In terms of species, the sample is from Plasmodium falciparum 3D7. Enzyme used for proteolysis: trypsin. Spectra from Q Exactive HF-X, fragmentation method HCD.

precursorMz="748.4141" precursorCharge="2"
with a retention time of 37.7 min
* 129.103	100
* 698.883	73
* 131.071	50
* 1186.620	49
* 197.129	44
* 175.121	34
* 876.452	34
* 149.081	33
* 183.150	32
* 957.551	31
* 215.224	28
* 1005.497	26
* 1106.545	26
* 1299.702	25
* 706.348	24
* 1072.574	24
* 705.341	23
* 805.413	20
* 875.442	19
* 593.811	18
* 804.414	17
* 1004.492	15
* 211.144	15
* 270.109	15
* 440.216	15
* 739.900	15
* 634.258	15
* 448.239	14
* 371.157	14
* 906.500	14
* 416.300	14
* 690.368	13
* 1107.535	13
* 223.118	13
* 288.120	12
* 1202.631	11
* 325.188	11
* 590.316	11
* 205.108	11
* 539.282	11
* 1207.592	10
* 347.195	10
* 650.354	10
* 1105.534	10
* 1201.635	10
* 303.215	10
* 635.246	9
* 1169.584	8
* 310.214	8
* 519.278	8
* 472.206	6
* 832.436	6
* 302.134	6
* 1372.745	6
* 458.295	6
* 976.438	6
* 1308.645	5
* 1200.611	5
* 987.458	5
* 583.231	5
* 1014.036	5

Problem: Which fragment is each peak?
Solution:
mz,ion
175.121,y1 +R
303.215,y2 +K
416.300,y3 +L
957.551,y9
1072.574,y10 +D
1186.620,y11 +N
593.811,y11^2
1299.702,y12 +I
650.354,y12^2
698.883,y13^2 +P
197.129,b2 +VP
310.214,b3 +I
539.282,b5 +ND
1169.584,y11-17
690.368,y13-17^2
739.900,prec-17^2
325.188,internal PIN
440.216,internal PIND

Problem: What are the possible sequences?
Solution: VPINDGNGEAILKR (prob. 99%)
Looks chimeric with: GETTTEAVDAATAEK, charge 2, m/z 747.35; its peaks: b3 288.120, y3 347.195, y4 448.239, y5 519.278, y6 590.316, y7 705.341, y8 804.414, y10 1004.492, y11 1105.534